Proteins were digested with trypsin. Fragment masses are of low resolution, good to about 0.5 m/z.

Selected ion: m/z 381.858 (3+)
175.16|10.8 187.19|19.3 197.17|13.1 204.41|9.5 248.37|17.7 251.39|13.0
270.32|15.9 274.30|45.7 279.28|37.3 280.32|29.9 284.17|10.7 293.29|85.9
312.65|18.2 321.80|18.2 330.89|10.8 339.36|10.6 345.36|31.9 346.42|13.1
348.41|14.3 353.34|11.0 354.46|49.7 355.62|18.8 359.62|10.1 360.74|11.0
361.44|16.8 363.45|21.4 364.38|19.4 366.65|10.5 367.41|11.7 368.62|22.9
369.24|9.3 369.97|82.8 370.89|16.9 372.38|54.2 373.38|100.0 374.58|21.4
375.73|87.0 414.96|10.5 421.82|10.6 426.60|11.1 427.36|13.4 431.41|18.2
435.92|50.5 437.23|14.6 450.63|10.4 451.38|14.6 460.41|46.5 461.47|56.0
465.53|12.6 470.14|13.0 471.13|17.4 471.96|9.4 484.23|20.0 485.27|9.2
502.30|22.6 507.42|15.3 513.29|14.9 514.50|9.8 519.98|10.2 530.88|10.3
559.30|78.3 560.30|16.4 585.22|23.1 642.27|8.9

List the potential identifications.
THNMTGEVVR (99%)

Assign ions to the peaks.
175.16 -> y1, 274.30 -> y2, 293.29 -> b5^2, 321.80 -> b6^2 or y6-H2O^2, 330.89 -> y6^2, 373.38 -> y3, 374.58 -> y3 iso1, 435.92 -> b8^2, 484.23 -> b4, 502.30 -> y4, 559.30 -> y5, 560.30 -> y5 iso1, 585.22 -> b5, 642.27 -> b6

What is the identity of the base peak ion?
The peak at m/z 373.38 comes from y3, that is, the last 3 residues (VVR), charge 1+.

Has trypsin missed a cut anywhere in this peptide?
Zero missed sites.

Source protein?
Stress response protein nhaX (CGI_10007955, K1Q3W7), residues 84 to 93 (other genes whose proteins hold it: 3).